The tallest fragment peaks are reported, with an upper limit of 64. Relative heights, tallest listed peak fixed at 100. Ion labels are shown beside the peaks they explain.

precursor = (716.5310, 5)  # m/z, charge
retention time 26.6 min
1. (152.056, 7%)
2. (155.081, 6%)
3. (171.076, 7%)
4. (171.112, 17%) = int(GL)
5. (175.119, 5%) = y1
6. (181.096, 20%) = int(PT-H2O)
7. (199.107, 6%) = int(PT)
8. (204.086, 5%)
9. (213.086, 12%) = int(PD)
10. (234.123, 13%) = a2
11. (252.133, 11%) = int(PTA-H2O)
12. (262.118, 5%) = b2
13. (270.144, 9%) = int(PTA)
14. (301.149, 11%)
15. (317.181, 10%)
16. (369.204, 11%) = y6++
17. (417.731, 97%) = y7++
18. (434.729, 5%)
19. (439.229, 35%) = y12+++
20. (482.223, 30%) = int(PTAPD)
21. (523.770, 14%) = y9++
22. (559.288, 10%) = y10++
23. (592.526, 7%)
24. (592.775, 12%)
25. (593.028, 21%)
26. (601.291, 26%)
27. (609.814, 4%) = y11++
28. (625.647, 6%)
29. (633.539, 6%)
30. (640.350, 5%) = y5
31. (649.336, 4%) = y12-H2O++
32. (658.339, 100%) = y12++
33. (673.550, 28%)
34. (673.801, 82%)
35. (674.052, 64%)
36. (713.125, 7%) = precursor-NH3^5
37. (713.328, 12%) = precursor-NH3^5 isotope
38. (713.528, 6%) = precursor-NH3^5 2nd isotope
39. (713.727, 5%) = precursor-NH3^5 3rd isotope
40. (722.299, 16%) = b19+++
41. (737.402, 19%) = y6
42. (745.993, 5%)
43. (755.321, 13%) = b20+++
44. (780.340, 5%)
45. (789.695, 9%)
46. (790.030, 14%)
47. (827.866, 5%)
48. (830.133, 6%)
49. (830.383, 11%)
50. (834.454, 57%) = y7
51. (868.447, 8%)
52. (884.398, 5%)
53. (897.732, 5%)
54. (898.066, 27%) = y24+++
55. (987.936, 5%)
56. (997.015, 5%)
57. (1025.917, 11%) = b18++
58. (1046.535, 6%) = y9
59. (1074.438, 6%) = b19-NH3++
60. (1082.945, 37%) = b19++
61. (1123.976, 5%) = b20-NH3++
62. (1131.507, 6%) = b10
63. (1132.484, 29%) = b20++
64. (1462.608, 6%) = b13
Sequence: NFSRPDGLEDSEDSKEDENVPTAPDPPSQHLR
Match probability: 0.90
Modified residues: none
Formula: C149H228N44O59
Monoisotopic mass: 3577.6193 Da
Matched intensity: 64%
Bond coverage: 14 of 31
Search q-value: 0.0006
Order taken from the database: N1-F2, S3-L8, E9-D10, S11-D13, S14-E18, P24-D25, S28-L31

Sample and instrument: Digested with trypsin. Fragmentation type: HCD.